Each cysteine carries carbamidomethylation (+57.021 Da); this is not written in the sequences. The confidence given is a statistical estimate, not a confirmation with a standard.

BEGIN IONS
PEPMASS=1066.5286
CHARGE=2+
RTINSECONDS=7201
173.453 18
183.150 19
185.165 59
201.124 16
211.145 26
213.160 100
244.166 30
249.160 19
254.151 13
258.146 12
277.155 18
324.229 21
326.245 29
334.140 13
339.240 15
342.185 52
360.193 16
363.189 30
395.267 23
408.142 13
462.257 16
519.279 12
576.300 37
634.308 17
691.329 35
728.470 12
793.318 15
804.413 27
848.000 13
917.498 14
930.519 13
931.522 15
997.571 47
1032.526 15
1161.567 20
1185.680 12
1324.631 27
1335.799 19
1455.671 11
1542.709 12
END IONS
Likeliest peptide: IVIYTSMYEDIIDNVSEK
Certainty: almost certain, 99%
Also possible: none
Formula: C95H150N20O33S | Theoretical neutral mass: 2131.0395 Da | Backbone bonds with an ion: 13 of 17 | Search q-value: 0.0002 | Taxon: Fusobacterium nucleatum | Neutral mass: 2131.043 Da | Residues whose order the peaks leave open: I1-V2, Y4-T5, S16-K18
Assigned peaks: a2 at 185.165, b2 at 213.160, IY-CO internal at 249.160, y2-H2O at 258.146, IY internal at 277.155, b3 at 326.245, y3 at 363.189, YED internal at 408.142, y4 at 462.257, y5 at 576.300, y6 at 691.329, y7 at 804.413, y8 at 917.498, y9 at 1032.526, y10 at 1161.567, y11 at 1324.631, y12 at 1455.671, y13 at 1542.709

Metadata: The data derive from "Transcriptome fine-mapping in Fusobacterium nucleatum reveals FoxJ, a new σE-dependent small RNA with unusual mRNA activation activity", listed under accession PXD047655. Organism(s): Fusobacterium nucleatum subsp. nucleatum ATCC 23726. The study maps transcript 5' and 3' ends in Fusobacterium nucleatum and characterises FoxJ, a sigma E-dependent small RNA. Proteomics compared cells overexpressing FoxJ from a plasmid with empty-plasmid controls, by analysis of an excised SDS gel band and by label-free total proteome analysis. Sample details: strain: ATCC 23726; material: cells; genome: NZ_CP028109.1. Proteolysis: trypsin. Setup: Orbitrap Fusion, HCD.